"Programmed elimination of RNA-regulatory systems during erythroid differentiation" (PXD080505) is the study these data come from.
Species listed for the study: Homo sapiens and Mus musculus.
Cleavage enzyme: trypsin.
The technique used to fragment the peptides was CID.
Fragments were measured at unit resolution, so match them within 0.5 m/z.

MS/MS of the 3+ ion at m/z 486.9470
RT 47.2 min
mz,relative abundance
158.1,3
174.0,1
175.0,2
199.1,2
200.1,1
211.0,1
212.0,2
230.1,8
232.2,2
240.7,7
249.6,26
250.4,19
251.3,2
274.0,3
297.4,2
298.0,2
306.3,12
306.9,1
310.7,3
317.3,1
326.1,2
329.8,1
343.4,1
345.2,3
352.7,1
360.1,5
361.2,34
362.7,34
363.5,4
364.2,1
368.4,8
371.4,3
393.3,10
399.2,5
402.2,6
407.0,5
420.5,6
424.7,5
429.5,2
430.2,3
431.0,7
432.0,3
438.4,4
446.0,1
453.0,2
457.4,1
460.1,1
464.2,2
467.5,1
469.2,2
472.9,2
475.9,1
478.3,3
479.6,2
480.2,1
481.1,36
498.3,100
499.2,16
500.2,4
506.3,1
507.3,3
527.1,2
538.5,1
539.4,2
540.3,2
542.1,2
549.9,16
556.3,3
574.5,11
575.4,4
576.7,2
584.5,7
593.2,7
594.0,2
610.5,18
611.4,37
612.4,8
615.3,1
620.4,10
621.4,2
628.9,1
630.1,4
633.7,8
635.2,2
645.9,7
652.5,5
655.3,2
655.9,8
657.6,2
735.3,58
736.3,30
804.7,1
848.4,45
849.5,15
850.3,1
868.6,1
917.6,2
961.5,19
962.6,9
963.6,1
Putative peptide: [TMT6plex]-YLNDLIHSVR (99%)
PTMs: a TMT 6/10/11-plex tag on the N-terminus
Precursor error: -0.1 ppm
Explained intensity: 63%
Cleavages seen: 6 of 9
Residues whose order the peaks leave open: L2-N3, S8-R10
Fragment matches: {"361.2": "y3", "498.3": "y4", "249.6": "y4^2", "611.4": "y5", "306.3": "y5^2", "362.7": "y6^2", "420.5": "y7^2", "393.3": "b1", "620.4": "b3", "735.3": "b4", "848.4": "b5", "961.5": "b6", "549.9": "b7^2", "158.1": "y1-NH3", "633.7": "b9-H2O^2", "478.3": "a2", "499.2": "y4+i", "612.4": "y5+i", "621.4": "b3+i", "736.3": "b4+i", "849.5": "b5+i", "962.6": "b6+i"}